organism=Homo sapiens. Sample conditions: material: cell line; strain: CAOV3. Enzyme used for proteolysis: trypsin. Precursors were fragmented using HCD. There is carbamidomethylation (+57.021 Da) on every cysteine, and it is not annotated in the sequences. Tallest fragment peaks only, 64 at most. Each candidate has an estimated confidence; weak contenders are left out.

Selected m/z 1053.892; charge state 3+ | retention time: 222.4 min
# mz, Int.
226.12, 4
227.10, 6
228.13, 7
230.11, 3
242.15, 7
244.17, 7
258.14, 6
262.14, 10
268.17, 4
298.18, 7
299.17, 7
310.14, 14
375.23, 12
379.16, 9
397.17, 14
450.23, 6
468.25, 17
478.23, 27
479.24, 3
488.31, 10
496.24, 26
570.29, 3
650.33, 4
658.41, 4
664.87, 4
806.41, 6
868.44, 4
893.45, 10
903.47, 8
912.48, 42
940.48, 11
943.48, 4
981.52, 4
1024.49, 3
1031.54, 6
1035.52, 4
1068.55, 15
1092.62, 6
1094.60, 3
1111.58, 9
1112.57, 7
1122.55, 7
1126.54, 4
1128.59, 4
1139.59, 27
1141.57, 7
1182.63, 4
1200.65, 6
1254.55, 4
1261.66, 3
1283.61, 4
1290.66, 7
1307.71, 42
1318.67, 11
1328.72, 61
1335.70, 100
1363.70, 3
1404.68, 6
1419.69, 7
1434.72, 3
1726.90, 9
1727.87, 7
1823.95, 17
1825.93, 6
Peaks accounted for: y2 +DK at 262.14; y3 +L at 375.23; y4 +L at 488.31; y6 +GL at 658.41; y9 +QNM at 1031.54; y12 +PSL at 1328.72; y12^2+ at 664.87; y16 at 1726.90; y17 +P at 1823.95; y17^2+ at 912.48; b5 at 570.29; b8 +EQL at 940.48; b9 +Q at 1068.55; b10 +A at 1139.59; b12 +PV at 1335.70; b21^2+ at 1128.59; y17-H2O^2+ at 903.47; b4-NH3 at 397.17; b10-NH3 at 1122.55; b12-NH3 at 1318.67; a10 at 1111.58; a12 at 1307.71; QL internal at 242.15; APV internal at 268.17; PSL internal at 298.18; PPD internal at 310.14; PPDSV internal at 496.24
First choice: QDGLREQLQAPVPPDSVPSLQNMGLLLDK isolated at M+1
Match probability: 90%
Chemical formula: C137H228N38O45S
Backbone bonds with an ion: 13 of 28
Residues the ladder does not order: Q1-R5, E6-L8, P11-V12, P14-V17, P18-L20, N22-M23, G24-L25, D28-K29